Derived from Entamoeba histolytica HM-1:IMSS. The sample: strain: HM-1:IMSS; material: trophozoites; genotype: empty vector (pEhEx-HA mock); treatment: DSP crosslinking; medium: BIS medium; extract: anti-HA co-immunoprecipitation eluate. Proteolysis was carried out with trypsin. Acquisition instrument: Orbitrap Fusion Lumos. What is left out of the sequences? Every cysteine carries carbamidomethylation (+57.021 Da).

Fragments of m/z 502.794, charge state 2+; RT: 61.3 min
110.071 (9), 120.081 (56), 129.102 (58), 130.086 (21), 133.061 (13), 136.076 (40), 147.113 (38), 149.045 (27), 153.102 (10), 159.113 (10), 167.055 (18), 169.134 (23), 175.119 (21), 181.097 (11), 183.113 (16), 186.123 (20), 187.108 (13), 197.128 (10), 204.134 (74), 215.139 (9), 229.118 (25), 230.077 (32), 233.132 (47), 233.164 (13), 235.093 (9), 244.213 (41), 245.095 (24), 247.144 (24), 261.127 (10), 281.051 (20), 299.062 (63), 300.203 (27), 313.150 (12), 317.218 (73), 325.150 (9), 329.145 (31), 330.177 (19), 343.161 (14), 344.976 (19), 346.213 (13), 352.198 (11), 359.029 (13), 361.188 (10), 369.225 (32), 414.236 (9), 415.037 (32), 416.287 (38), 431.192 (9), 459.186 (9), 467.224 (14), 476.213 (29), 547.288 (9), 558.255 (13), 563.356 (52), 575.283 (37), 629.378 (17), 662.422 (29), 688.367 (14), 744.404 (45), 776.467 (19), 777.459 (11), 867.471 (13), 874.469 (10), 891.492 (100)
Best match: LN[Deamidated]NVFVIGK
Assignment confidence: 99%
Modified residues: deamidation on N2
Molecular formula: C47H77N11O13
Explained intensity: 47%
Stretches of unproven order: none
Peaks accounted for: 120.08 [imm(F)], 129.10 [y1-H2O], 130.09 [y1-NH3], 147.11 [y1], 186.12 [y2-H2O], 187.11 [y2-NH3], 204.13 [y2], 229.12 [b2], 317.22 [y3], 325.15 [b3-H2O], 329.15 [internal N[Deamidated]NV], 343.16 [b3], 346.21 [internal VFV], 361.19 [internal NVF], 416.29 [y4], 476.21 [internal N[Deamidated]NVF], 563.36 [y5], 662.42 [y6], 688.37 [b6], 776.47 [y7], 874.47 [y8-NH3], 891.49 [y8]